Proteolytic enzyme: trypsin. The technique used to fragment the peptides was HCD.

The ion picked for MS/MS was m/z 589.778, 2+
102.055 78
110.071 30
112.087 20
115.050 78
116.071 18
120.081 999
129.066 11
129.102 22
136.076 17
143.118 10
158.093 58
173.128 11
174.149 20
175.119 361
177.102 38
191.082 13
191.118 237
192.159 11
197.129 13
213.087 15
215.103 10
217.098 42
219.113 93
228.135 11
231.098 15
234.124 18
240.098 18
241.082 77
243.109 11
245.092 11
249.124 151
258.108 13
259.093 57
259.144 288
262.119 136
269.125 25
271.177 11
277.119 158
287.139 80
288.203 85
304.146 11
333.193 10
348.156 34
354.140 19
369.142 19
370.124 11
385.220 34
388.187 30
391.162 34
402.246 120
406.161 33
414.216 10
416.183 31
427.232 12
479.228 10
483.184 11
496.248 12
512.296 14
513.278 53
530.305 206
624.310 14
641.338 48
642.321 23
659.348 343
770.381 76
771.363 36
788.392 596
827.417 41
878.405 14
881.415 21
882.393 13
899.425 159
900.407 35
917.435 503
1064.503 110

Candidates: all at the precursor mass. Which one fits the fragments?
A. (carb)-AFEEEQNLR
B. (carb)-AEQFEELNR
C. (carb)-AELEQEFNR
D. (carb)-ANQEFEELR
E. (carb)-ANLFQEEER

A

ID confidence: 99%
Fragment annotation:
102.055	immonium E
112.087	immonium R-17
115.050	b1
120.081	immonium F
158.093	y1-17
175.119	y1
228.135	internal NL
231.098	internal EE-28
234.124	a2
240.098	internal EQ-18
241.082	internal EE-18
243.109	internal QN
249.124	internal FE-28
258.108	internal EQ
259.093	internal EE
262.119	b2
271.177	y2-17
277.119	internal FE
288.203	y2
385.220	y3-17
391.162	b3
402.246	y3
406.161	internal FEE
512.296	y4-18
513.278	y4-17
530.305	y4
641.338	y5-18
642.321	y5-17
659.348	y5
770.381	y6-18
771.363	y6-17
788.392	y6
899.425	y7-18
900.407	y7-17
917.435	y7
1064.503	y8